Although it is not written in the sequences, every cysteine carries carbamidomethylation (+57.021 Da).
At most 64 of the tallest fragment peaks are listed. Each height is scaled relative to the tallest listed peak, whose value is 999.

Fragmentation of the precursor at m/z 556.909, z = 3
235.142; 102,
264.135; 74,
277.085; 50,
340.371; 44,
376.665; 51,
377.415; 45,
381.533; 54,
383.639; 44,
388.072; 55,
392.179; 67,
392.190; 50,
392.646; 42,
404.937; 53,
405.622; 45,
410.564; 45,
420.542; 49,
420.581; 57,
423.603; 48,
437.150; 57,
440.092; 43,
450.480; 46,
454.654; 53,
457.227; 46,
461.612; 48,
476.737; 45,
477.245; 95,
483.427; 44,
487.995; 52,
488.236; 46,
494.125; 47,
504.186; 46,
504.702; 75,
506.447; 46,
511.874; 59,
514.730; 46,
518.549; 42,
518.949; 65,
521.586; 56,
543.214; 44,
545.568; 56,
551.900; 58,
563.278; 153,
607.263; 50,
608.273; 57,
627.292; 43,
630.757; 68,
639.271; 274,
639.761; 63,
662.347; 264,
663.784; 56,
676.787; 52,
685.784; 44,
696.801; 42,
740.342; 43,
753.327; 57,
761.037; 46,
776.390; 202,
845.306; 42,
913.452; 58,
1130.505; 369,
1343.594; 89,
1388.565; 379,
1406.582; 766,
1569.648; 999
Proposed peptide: VYEM[+15.9949]CGHNVSETAR - 99%
Modifications: oxidation on M4 | Formula: C67H105N21O25S2 | Theoretical neutral mass: 1667.7032 Da | Intensity explained: 61% | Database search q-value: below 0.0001 | Organism: Caulobacter vibrioides | Order not shown by the fragments: C5-G6, S10-R14
Assignments:
235.142; 102 a2+,
264.135; 74 ?,
277.085; 50 int(EM[+15.9949]),
340.371; 44 ?,
376.665; 51 ?,
377.415; 45 ?,
381.533; 54 ?,
383.639; 44 ?,
388.072; 55 ?,
392.179; 67 b3+,
392.190; 50 ?,
392.646; 42 ?,
404.937; 53 ?,
405.622; 45 ?,
410.564; 45 ?,
420.542; 49 ?,
420.581; 57 ?,
423.603; 48 ?,
437.150; 57 ?,
440.092; 43 ?,
450.480; 46 ?,
454.654; 53 ?,
457.227; 46 y8++,
461.612; 48 ?,
476.737; 45 y9-H2O++,
477.245; 95 ?,
483.427; 44 ?,
487.995; 52 ?,
488.236; 46 ?,
494.125; 47 ?,
504.186; 46 b8++,
504.702; 75 ?,
506.447; 46 ?,
511.874; 59 ?,
514.730; 46 ?,
518.549; 42 ?,
518.949; 65 ?,
521.586; 56 ?,
543.214; 44 ?,
545.568; 56 ?,
551.900; 58 ?,
563.278; 153 y5+,
607.263; 50 ?,
608.273; 57 ?,
627.292; 43 ?,
630.757; 68 y11-NH3++,
639.271; 274 y11++,
639.761; 63 ?,
662.347; 264 y6+,
663.784; 56 ?,
676.787; 52 ?,
685.784; 44 ?,
696.801; 42 ?,
740.342; 43 ?,
753.327; 57 ?,
761.037; 46 ?,
776.390; 202 y7+,
845.306; 42 ?,
913.452; 58 y8+,
1130.505; 369 y10+,
1343.594; 89 ?,
1388.565; 379 y12-H2O+,
1406.582; 766 y12+,
1569.648; 999 y13+

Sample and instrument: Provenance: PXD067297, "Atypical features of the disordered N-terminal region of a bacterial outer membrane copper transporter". Taxonomy: Caulobacter vibrioides NA1000. Sample details: strain: NA1000; medium: PYE. The sample was digested using trypsin. The spectra were recorded on timsTOF Pro.